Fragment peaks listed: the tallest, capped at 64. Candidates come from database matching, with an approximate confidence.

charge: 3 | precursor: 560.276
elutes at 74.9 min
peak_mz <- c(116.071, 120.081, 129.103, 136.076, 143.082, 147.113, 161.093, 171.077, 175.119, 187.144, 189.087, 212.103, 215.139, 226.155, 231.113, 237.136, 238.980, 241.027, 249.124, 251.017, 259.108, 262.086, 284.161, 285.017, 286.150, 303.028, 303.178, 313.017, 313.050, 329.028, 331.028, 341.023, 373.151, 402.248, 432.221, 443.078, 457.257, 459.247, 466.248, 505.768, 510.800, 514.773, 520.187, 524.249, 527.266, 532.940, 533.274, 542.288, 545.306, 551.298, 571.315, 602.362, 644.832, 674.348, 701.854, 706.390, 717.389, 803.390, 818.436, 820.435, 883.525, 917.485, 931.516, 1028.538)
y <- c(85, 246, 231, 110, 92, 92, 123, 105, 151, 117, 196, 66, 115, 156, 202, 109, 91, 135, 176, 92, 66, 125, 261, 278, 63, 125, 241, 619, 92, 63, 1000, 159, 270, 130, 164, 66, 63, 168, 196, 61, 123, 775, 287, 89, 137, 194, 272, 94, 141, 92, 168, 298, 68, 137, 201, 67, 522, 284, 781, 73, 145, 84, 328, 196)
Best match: EFNM[+15.9949]IPKEELEQR [near certain, 99%]
Mods: oxidation on M4
Formula: C72H115N19O25S
Intensity explained: 31%
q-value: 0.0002
From protein: RNA polymerase-associated protein CTR9 (CTR9, P89105)
Protein's organism: Saccharomyces cerevisiae
Precursor neutral mass: 1677.806 Da
Order not shown by the fragments: E1-F2
Interpreted peaks:
mz,ion
120.081,imm. F
175.119,y1
249.124,a2
259.108,b2-H2O
286.150,y2-NH3
303.178,y2
373.151,b3-H2O
432.221,y3
466.248,y7^2
505.768,y8-H2O^2
514.773,y8^2
520.187,b4-H2O
545.306,y4
571.315,y9^2
644.832,y10^2
674.348,y5
701.854,y11^2
803.390,y6
1028.538,y8

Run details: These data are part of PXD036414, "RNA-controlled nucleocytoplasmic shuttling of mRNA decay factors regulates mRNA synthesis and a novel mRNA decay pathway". The analysed material came from Saccharomyces cerevisiae. Experimental condition: treatment: anti-FLAG pull-down (bait Xrn1-FLAG); extract: SDS-PAGE in-gel tryptic digest. Protein digestion was performed with trypsin. Note that the data were acquired on Q Exactive with HCD fragmentation.